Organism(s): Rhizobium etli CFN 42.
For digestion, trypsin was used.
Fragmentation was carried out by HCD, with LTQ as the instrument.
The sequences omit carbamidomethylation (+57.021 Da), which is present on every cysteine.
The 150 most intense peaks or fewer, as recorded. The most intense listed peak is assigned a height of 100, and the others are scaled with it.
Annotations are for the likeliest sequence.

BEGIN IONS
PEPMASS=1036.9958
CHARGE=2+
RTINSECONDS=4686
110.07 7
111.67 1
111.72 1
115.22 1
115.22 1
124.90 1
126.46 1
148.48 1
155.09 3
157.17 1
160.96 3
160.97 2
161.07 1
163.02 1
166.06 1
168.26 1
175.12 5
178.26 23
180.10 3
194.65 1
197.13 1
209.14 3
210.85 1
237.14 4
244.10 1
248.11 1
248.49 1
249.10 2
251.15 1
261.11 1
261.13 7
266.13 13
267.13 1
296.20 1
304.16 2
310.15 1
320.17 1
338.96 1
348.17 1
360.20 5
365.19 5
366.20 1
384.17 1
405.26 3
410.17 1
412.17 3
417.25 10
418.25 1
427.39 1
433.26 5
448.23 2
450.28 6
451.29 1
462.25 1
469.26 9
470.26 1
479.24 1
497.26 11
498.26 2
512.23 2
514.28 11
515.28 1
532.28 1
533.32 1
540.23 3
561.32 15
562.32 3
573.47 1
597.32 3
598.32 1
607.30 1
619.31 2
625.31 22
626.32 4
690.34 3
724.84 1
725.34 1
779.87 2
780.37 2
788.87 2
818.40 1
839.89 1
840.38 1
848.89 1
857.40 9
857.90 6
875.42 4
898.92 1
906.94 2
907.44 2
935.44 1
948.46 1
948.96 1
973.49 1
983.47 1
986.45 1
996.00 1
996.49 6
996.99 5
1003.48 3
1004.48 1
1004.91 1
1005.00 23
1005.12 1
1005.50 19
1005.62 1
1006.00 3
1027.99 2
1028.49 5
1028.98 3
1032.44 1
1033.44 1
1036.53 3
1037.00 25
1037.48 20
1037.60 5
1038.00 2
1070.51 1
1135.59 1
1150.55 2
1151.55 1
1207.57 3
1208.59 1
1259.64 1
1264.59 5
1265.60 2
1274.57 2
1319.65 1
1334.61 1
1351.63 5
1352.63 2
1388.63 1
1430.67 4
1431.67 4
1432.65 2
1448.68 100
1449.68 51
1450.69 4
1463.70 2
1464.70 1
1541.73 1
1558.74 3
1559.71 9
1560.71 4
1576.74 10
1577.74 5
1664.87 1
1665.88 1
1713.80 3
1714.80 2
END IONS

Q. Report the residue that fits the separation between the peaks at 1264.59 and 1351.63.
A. Gap 87.04: serine (S), residue mass 87.03.

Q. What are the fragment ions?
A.
| m/z | ion |
|---|---|
| 175.12 | y1+ +R |
| 304.16 | y2+ +E |
| 417.25 | y3+ +I |
| 532.28 | y4+ +D |
| 619.31 | y5+ +S |
| 690.34 | y6+ +A |
| 818.40 | y7+ +Q |
| 875.42 | y8+ +G |
| 1003.48 | y9+ +Q |
| 1150.55 | y10+ +F |
| 1207.57 | y11+ +G |
| 1264.59 | y12+ +G |
| 1351.63 | y13+ +S |
| 1448.68 | y14+ +P |
| 724.84 | y14++ |
| 1576.74 | y15+ +Q |
| 788.87 | y15++ |
| 1713.80 | y16+ +H |
| 857.40 | y16++ |
| 906.94 | y17++ +V |
| 261.13 | b2+ +IM[+15.9949] |
| 360.20 | b3+ +V |
| 497.26 | b4+ +H |
| 625.31 | b5+ +Q |
| 1070.51 | b10+ |
| 1541.73 | b15+ |
| 986.45 | y9-NH3+ |
| 1334.61 | y13-NH3+ |
| 1430.67 | y14-H2O+ |
| 1558.74 | y15-H2O+ |
| 1559.71 | y15-NH3+ |
| 779.87 | y15-H2O++ |
| 848.89 | y16-NH3++ |
| 197.13 | b2-CH4SO+ |
| 296.20 | b3-CH4SO+ |
| 433.26 | b4-CH4SO+ |
| 479.24 | b4-H2O+ |
| 561.32 | b5-CH4SO+ |
| 607.30 | b5-H2O+ |
| 1319.65 | b13-CH4SO+ |
| 469.26 | a4+ |
| 597.32 | a5+ |
| 1005.00 | precursor-CH4SO++ |
| 1027.99 | precursor-H2O++ |
| 1028.49 | precursor-NH3++ |
| 1037.00 | precursor++ |
| 209.14 | int VH-CO |
| 237.14 | int VH |
| 266.13 | int HQ |
| 365.19 | int VHQ |
| 384.17 | int M[+15.9949]VH |
| 462.25 | int VHQP |
| 512.23 | int M[+15.9949]VHQ |
| 110.07 | immonium H |
| 267.13 | int HQ iso1 |
| 366.20 | int VHQ iso1 |
| 418.25 | y3+ iso1 |
| 470.26 | a4+ iso1 |
| 498.26 | b4+ iso1 |
| 562.32 | b5-CH4SO+ iso1 |
| 598.32 | a5+ iso1 |
| 626.32 | b5+ iso1 |
| 725.34 | y14++ iso1 |
| 780.37 | y15-H2O++ iso1 |
| 857.90 | y16++ iso1 |
| 907.44 | y17++ iso1 |
| 1004.48 | y9+ iso1 |
| 1005.50 | precursor-CH4SO++ iso1 |
| 1006.00 | precursor-CH4SO++ iso2 |
| 1028.98 | precursor-NH3++ iso1 |
| 1151.55 | y10+ iso1 |
| 1265.60 | y12+ iso1 |
| 1352.63 | y13+ iso1 |
| 1431.67 | y14-H2O+ iso1 |
| 1449.68 | y14+ iso1 |
| 1450.69 | y14+ iso2 |
| 1560.71 | y15-NH3+ iso1 |
| 1577.74 | y15+ iso1 |
| 1714.80 | y16+ iso1 |

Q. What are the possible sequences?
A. IM[+15.9949]VHQPSGGFQGQASDIER
Match probability: 0.99
Other contenders: none close

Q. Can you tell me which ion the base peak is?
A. What appears at m/z 1448.68 is y14+, namely the last 14 residues (PSGGFQGQASDIER), charge 1+.

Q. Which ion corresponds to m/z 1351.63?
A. The ion at m/z 1351.63 is y13+, corresponding to the last 13 residues (SGGFQGQASDIER), charge 1+.